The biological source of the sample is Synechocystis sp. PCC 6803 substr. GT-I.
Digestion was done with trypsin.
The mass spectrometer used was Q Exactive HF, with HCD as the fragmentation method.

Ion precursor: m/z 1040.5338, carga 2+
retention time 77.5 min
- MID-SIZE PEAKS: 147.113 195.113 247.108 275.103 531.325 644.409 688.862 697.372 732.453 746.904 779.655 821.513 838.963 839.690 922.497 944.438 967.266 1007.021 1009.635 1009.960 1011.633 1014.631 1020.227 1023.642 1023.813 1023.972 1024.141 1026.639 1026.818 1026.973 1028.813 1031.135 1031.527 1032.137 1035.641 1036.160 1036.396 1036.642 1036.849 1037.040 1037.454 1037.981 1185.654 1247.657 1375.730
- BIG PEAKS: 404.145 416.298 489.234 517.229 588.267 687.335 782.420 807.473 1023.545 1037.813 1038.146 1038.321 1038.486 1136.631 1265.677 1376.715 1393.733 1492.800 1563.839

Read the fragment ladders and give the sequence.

With a charge of 2+, the precursor at m/z 1040.5338 amounts to 2079.053 Da as a neutral molecule.

We read the y series from the C-terminus, starting from water plus a proton (19.018):
y1 147.113: +128.095 = K
y3 416.298: +269.185 = perhaps L/I + R (order unknown)
y4 531.325: +115.027 = D
y5 644.409: +113.084 = L/I
y6 807.473: +163.064 = Y
y7 922.497: +115.024 = D
y8 1023.545: +101.048 = T
y9 1136.631: +113.086 = L/I
y10 1265.677: +129.046 = E
y11 1393.733: +128.056 = Q
y12 1492.800: +99.067 = V
y13 1563.839: +71.039 = A
The gap from the last y ion to the whole peptide (MH+) is 516.22, which corresponds to a stretch of undetermined residues

b ladder as read from the N-terminus, with a proton (1.007) as the base:
b(n) 275.103: +274.096 = a stretch of undetermined residues
b(n) 404.145: +129.042 = E
b(n) 517.229: +113.084 = L/I
b(n) 588.267: +71.038 = A
b(n) 687.335: +99.068 = V
b(n) 944.438: +257.103 = perhaps A + W, or C(+57.02) + P, or E + Q (order unknown)

These steps get as far as [gap 274.096]ELAVQELTDYLD[gap 269.185]K, leaving the gaps open. Each L may be isoleucine.

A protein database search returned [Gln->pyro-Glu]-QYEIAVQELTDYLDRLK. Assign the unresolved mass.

- [Gln->pyro-Glu]-QY: calculated 274.095, observed 274.096
- RL: calculated 269.185, observed 269.185
The whole peptide comes to 2079.052 Da, against 2079.053 measured.

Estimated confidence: very high, 99%
Peak identities: [(147.113, "y(1)"), (247.108, "a(2)"), (275.103, "b(2)"), (404.145, "b(3)"), (416.298, "y(3)"), (489.234, "a(4)"), (517.229, "b(4)"), (531.325, "y(4)"), (588.267, "b(5)"), (644.409, "y(5)"), (687.335, "b(6)"), (688.862, "y(11)-NH3++"), (697.372, "y(11)++"), (746.904, "y(12)++"), (782.420, "y(13)++"), (807.473, "y(6)"), (838.963, "y(14)++"), (922.497, "y(7)"), (944.438, "b(8)"), (1023.545, "y(8)"), (1031.527, "precursor-H2O++"), (1136.631, "y(9)"), (1247.657, "y(10)-H2O"), (1265.677, "y(10)"), (1375.730, "y(11)-H2O"), (1376.715, "y(11)-NH3"), (1393.733, "y(11)"), (1492.800, "y(12)"), (1563.839, "y(13)")]